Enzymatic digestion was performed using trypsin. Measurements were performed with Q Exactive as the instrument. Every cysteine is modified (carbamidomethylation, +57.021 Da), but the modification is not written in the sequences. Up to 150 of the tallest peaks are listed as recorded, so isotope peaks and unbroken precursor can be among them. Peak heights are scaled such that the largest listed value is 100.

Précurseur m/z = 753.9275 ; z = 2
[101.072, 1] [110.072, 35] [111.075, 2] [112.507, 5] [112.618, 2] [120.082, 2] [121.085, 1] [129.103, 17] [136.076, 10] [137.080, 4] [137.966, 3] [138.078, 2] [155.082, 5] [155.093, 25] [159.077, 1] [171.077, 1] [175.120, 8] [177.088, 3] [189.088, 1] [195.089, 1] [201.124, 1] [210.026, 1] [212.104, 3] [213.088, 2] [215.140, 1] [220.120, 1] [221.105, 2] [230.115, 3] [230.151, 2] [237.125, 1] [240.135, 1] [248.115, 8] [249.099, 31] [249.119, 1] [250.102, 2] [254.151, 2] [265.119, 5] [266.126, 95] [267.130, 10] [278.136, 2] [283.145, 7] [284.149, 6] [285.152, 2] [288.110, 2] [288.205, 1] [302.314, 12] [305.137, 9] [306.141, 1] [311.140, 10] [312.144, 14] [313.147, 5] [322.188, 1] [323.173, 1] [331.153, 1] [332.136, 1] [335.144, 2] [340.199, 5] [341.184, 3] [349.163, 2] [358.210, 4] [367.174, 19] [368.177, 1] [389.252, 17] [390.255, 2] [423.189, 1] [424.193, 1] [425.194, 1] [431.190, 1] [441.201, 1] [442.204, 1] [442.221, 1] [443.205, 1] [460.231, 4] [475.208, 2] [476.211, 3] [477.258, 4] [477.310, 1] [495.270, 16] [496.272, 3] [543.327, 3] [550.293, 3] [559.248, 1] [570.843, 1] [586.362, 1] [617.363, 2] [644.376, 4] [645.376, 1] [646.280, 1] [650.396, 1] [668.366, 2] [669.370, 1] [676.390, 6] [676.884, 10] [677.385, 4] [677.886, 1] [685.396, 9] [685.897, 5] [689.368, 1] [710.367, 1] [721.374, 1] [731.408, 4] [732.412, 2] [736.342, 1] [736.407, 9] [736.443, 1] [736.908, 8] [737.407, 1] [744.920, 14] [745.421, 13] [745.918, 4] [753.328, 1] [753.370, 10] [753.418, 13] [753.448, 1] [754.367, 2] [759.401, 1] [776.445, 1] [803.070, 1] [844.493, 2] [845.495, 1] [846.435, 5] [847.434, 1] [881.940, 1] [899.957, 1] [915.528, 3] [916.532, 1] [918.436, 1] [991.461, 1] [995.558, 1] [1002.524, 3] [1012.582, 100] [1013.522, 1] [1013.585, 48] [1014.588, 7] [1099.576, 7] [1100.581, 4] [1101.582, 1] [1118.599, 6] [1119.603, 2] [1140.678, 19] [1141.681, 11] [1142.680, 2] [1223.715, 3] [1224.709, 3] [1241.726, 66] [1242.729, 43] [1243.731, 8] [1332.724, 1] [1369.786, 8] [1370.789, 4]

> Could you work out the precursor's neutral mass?
1505.840 Da, obtained as 2 × (m/z − 1.00728).

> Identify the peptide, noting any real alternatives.
HQTKPALNLDTLR
Reliability: secure
Alternative assignments: none found

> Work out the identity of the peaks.
101.07 -> Q immonium; 110.07 -> H immonium; 111.08 -> H immonium iso1; 175.12 -> y1; 212.10 -> internal QT-H2O; 215.14 -> internal TL; 230.12 -> internal QT; 230.15 -> internal TK; 248.12 -> b2-H2O; 249.10 -> b2-NH3; 249.12 -> b2-H2O iso1; 250.10 -> b2-NH3 iso1; 266.13 -> b2; 267.13 -> b2 iso1; 288.21 -> y2; 340.20 -> internal QTK-H2O; 349.16 -> b3-H2O; 358.21 -> internal QTK; 367.17 -> b3; 368.18 -> b3 iso1; 389.25 -> y3; 390.26 -> y3 iso1; 477.26 -> b4-H2O; 495.27 -> b4; 496.27 -> b4 iso1; 570.84 -> y10²⁺; 617.36 -> y5; 676.39 -> y12-H2O²⁺; 676.88 -> y12-NH3²⁺; 677.39 -> y12-NH3²⁺ iso1; 677.89 -> y12-NH3²⁺ iso2; 685.40 -> y12²⁺; 685.90 -> y12²⁺ iso1; 731.41 -> y6; 732.41 -> y6 iso1; 744.92 -> precursor-H2O²⁺; 745.42 -> precursor-H2O²⁺ iso1; 745.92 -> precursor-H2O²⁺ iso2; 776.45 -> b7; 844.49 -> y7; 845.50 -> y7 iso1; 915.53 -> y8; 916.53 -> y8 iso1; 995.56 -> y9-NH3; 1012.58 -> y9; 1013.59 -> y9 iso1; 1014.59 -> y9 iso2; 1118.60 -> b10; 1119.60 -> b10 iso1; 1140.68 -> y10; 1141.68 -> y10 iso1; 1142.68 -> y10 iso2; 1223.72 -> y11-H2O; 1224.71 -> y11-H2O iso1; 1241.73 -> y11; 1242.73 -> y11 iso1; 1243.73 -> y11 iso2; 1332.72 -> b12; 1369.79 -> y12; 1370.79 -> y12 iso1

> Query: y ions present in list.
y1, y2, y3, y5, y6, y7, y8, y9, y10, y11 and y12.

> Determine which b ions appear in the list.
b2, b3, b4, b7, b10 and b12.

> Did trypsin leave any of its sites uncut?
No, none.